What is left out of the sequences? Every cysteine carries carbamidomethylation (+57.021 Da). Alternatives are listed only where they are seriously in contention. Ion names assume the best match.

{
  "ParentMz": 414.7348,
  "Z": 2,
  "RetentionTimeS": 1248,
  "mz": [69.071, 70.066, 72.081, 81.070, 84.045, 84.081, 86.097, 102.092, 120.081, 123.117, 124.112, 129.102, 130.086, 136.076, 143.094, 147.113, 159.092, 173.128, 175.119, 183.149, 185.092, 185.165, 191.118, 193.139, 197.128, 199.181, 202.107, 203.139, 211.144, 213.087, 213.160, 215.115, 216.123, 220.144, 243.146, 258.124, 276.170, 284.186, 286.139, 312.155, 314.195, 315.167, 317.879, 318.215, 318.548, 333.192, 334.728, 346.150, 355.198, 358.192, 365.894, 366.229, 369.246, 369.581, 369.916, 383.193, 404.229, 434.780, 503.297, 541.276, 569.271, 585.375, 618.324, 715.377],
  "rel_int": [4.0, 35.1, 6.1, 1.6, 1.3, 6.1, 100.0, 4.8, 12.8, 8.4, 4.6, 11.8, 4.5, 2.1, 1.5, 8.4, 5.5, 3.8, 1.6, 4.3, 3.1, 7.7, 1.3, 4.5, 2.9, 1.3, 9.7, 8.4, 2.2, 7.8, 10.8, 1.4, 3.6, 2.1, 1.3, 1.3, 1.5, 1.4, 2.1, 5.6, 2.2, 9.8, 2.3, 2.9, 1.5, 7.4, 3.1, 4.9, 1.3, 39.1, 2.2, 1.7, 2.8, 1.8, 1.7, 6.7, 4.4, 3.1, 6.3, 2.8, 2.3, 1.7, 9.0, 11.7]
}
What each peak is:
y1: 147.113
y2: 333.192
y3: 404.229
y4: 503.297
y5: 618.324
y6: 715.377
y6^2: 358.192
b2: 211.144
y1-H2O: 129.102
y1-NH3: 130.086
a2: 183.149
PD-CO internal: 185.092
PD internal: 213.087
AW internal: 258.124
DVA internal: 286.139
PDV internal: 312.155
PDVA internal: 383.193
PDVAW internal: 569.271
P immonium: 70.066
V immonium: 72.081
K-NH3 immonium: 84.081
L/I immonium: 86.097
W immonium: 159.092
What it could be:
#1 IPDVAWK (prob. 99%)
Theoretical neutral mass: 827.4541 Da
Mass error: +1.1 ppm
Bond coverage: 6 of 6
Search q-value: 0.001
Protein match: Alkaline-shock protein (Cst_c07880, L7VM21)
Protein's organism: Thermoclostridium stercorarium

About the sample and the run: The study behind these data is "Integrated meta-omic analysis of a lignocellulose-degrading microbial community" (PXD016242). Protease used: trypsin. The instrument in this experiment was Q Exactive; ions were fragmented by HCD.